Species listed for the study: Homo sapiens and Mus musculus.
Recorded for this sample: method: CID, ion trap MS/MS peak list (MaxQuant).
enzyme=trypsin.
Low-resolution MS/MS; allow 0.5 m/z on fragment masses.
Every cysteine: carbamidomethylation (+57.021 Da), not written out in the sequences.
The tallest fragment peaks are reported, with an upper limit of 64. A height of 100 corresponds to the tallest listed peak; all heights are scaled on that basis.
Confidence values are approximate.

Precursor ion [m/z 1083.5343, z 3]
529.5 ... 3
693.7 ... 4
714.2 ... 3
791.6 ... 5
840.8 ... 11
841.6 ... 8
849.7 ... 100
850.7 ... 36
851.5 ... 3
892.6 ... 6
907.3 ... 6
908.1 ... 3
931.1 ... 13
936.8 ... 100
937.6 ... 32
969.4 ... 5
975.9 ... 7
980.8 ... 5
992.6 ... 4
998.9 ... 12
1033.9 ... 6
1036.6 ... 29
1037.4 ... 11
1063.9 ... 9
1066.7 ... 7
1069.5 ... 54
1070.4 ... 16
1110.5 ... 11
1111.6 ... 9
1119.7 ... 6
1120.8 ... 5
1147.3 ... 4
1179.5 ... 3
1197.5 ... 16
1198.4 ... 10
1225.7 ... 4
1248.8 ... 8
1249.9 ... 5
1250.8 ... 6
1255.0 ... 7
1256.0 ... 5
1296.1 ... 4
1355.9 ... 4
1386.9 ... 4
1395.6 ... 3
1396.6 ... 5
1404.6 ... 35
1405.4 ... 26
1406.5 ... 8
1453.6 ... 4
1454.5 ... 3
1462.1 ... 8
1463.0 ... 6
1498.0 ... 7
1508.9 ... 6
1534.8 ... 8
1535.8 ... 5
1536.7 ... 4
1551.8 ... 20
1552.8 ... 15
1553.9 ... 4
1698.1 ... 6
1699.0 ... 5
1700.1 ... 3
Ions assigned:
529.5  y4
791.6  y6 +YV
892.6  y7 +T
1119.7  y9 +NL
1248.8  y10 +E
1698.1  y14
849.7  y14^2
980.8  y16^2 +FD
1197.5  y20^2
1355.9  y23^2 +SDD
1404.6  y24^2 +P
936.8  y24^3
998.9  y26^3 +AD
1036.6  y27^3 +L
1551.8  b14
840.8  y14-18^2 or y14-17^2
1249.9  y10 isotope
1552.8  b14 isotope
1699.0  y14 isotope
Match: [Carbamyl]-VLADPSDDTKGFFDPNTHENLTYVQLLR, 0.80
Neutral mass: 3247.581 Da